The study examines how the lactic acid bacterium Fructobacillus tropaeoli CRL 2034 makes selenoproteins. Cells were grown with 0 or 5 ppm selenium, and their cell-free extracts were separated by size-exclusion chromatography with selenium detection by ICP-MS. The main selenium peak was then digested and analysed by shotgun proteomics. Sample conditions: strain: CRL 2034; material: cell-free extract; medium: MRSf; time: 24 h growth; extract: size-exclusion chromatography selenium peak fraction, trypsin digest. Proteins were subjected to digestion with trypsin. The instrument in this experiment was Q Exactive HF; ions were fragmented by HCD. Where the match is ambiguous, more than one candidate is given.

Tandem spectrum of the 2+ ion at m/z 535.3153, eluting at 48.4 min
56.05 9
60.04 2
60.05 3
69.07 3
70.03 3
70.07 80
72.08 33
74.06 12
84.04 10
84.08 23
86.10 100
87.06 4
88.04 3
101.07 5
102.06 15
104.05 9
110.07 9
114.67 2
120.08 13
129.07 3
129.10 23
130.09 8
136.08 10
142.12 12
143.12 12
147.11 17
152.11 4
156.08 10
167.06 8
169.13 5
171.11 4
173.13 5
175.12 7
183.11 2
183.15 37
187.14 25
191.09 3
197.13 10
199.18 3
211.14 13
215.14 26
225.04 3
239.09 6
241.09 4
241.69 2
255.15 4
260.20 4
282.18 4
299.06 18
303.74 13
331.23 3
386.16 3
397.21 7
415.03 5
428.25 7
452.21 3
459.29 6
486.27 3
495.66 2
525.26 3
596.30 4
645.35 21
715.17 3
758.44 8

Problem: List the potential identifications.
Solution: LTPLADQALK
Probability correct: 99%
Also possible: none

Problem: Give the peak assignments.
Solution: y1 +K (147.11), y2 +L (260.20), y3 +A (331.23), y4 +Q (459.29), y6 +AD (645.35), y7 +L (758.44), y8²⁺ +P (428.25), b2 +LT (215.14), y1-H2O (129.10), y1-NH3 (130.09), b2-H2O (197.13), a2 (187.14), internal PL-CO (183.15), internal PL (211.14), internal PLA (282.18), internal ADQA (386.16), internal PLAD (397.21), internal PLADQ (525.26), internal PLADQA (596.30), Imm-P (70.07), Imm-T (74.06), Imm-Q-NH3 (84.04), Imm-K-NH3 (84.08), Imm-L/I (86.10), Imm-D (88.04), Imm-Q (101.07)

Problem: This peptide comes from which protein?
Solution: Chromosome partition protein Smc (smc, A0ABN9YNC5), residues 202 to 211.

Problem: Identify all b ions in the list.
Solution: b2.